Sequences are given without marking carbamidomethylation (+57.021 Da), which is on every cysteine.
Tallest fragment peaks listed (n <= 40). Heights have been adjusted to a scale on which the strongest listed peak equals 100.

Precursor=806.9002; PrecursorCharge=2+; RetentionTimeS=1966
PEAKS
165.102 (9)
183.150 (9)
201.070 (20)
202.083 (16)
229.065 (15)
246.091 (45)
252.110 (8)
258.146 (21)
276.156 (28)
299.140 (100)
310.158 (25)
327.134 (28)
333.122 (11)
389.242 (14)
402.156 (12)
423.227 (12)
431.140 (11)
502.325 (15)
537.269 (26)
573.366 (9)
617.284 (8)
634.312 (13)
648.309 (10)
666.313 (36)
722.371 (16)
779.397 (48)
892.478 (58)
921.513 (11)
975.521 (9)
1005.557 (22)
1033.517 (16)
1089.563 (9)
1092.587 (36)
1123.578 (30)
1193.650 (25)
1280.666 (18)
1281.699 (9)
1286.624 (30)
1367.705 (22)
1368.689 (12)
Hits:
#1 MNSSTSIIIENFEK, probability 99%
Chemical formula: C69H113N17O25S
Calculated mass: 1611.7814 Da
Precursor mass error: +2.7 ppm
Intensity explained: 51%
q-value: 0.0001
Residues the ladder does not order: M1-N2, E13-K14
Peak labels: 892.478 (y7) | 779.397 (y6) | 246.091 (b2) | 1092.587 (y9) | 666.313 (y5) | 276.156 (y2) | 537.269 (y4) | 1193.650 (y10) | 1367.705 (y12) | 1005.557 (y8) | 258.146 (y2-H2O) | 1280.666 (y11) | 202.083 (internal NS) | 229.065 (b2-NH3) | 423.227 (y3) | 333.122 (b3) | 648.309 (y5-H2O)
Apparently also in the isolation window: YYYSDNSFALLEK [z=2] - 327.134 (b2) | 389.242 (y3) | 502.325 (y4) | 573.366 (y5) | 1286.624 (y11)

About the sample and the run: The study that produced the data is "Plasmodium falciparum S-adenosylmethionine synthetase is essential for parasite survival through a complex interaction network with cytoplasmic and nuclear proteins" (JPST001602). The sample: organism: Plasmodium falciparum; strain: NF54; extract: streptavidin pull-down of biotinylated proteins; method: nanoLC-MS/MS Orbitrap Exploris 480 DDA positive mode. The protease used was trypsin. For these spectra the fragmentation method was HCD.